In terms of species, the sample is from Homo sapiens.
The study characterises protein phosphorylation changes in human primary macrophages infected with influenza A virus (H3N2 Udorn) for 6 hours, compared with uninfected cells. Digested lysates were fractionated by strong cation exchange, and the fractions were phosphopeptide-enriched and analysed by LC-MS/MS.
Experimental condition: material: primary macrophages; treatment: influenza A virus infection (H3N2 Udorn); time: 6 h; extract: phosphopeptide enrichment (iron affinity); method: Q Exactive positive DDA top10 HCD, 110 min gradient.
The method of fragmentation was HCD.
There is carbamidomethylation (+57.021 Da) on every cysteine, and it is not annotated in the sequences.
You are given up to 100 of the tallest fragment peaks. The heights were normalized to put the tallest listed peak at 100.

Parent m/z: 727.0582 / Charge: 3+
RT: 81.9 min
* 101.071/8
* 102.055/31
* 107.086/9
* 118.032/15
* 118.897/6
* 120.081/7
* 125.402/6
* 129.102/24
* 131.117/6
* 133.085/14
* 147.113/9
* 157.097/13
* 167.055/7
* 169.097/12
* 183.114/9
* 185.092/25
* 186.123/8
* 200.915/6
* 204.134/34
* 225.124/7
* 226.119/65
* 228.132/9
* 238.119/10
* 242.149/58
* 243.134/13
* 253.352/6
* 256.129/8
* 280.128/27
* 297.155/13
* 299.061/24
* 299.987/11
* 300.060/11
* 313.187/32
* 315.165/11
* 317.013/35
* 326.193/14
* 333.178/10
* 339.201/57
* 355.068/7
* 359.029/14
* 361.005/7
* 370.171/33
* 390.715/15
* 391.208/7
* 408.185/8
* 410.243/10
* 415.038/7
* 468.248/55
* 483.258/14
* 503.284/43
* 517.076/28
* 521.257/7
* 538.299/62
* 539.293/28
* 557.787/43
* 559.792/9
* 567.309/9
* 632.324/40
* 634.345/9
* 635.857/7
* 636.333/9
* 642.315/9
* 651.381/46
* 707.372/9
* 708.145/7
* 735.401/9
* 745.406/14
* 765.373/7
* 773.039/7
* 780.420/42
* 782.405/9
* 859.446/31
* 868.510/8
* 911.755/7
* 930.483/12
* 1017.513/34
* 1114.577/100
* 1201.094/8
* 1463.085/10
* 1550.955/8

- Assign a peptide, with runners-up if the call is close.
  #1 IQAPQLEVSVPSANIEGLEGK (confidence 99%)

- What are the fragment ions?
  y11 = 1114.577; int. PQ = 226.119; b5 = 538.299; b2 = 242.149; int. PQL = 339.201; b6 = 651.381; y5 = 503.284; y11 2+ = 557.787; b7 = 780.420; y6 = 632.324; y2 = 204.134; y10 = 1017.513; int. PSAN = 370.171; b3 = 313.187; imm. E = 102.055; y8 = 859.446; int. PS = 185.092; y1-H2O = 129.102; y7 = 745.406; int. PSANI = 483.258; int. QAP = 297.155; int. PS-CO = 157.097; int. LE = 243.134; int. AP = 169.097; y9 = 930.483; y3-H2O = 315.165; b4 = 410.243; int. PSA-H2O = 238.119; y3 = 333.178; int. PQLEV = 567.309; b6-NH3 = 634.345; int. NI = 228.132; y13-NH3 2+ = 642.315; y1 = 147.113; int. PSA = 256.129; imm. Q = 101.071; y2-H2O = 186.123; b2-NH3 = 225.124

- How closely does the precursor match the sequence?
  The calculated m/z is 727.0583, so the error is -0.2 ppm.

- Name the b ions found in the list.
  b2, b3, b4, b5, b6 and b7.

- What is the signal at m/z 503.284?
  m/z 503.284: y5, the last 5 residues (GLEGK), charge 1+.

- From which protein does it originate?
  Neuroblast differentiation-associated protein AHNAK (AHNAK, Q09666), residues 349 to 369.